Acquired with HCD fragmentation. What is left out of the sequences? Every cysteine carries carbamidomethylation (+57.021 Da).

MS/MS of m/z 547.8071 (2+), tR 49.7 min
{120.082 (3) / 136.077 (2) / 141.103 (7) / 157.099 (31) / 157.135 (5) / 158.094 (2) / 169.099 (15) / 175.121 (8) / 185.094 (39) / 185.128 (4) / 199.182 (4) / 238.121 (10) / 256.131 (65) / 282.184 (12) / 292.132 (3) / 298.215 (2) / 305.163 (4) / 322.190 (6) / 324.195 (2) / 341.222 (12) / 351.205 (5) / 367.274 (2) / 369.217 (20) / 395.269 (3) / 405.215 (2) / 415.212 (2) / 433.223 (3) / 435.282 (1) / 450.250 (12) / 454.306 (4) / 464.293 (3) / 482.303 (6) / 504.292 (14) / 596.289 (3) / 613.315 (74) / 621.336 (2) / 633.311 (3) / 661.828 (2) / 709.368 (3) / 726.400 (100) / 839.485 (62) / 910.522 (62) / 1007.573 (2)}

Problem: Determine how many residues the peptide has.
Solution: Length: 9 residues.

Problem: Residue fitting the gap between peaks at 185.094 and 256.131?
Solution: A residue mass of 71.037, that of alanine (A), matches the observed gap of 71.037.

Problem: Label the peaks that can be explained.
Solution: 120.082 = immonium F, 136.077 = immonium Y, 141.103 = internal PA-CO, 157.099 = a2, 157.135 = internal AL-CO, 158.094 = y1-NH3, 169.099 = internal PA, 175.121 = y1, 185.094 = b2, 185.128 = internal AL, 238.121 = b3-H2O, 256.131 = b3, 282.184 = internal PAL, 292.132 = internal YQ, 298.215 = internal ALL, 305.163 = y2-NH3, 322.190 = y2, 341.222 = a4, 351.205 = b4-H2O, 369.217 = b4, 395.269 = internal PALL, 405.215 = internal LYQ, 433.223 = y3-NH3, 450.250 = y3, 454.306 = a5, 464.293 = b5-H2O, 482.303 = b5, 504.292 = y8^2+, 596.289 = y4-NH3, 613.315 = y4, 709.368 = y5-NH3, 726.400 = y5, 839.485 = y6, 910.522 = y7, 1007.573 = y8

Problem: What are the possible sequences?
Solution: SPALLYQFR
Conf.: 99%

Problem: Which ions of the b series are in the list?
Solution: b2, b3, b4 and b5.

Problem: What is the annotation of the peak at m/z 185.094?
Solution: mz=185.094; ion=b2; description=the first 2 residues (SP), charge 1+

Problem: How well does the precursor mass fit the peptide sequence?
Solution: Error +7.0 ppm vs. calculated m/z 547.8033.

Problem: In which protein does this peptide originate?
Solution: Actin-related protein 8 (ACTR8, Q9H981), residues 372 to 380.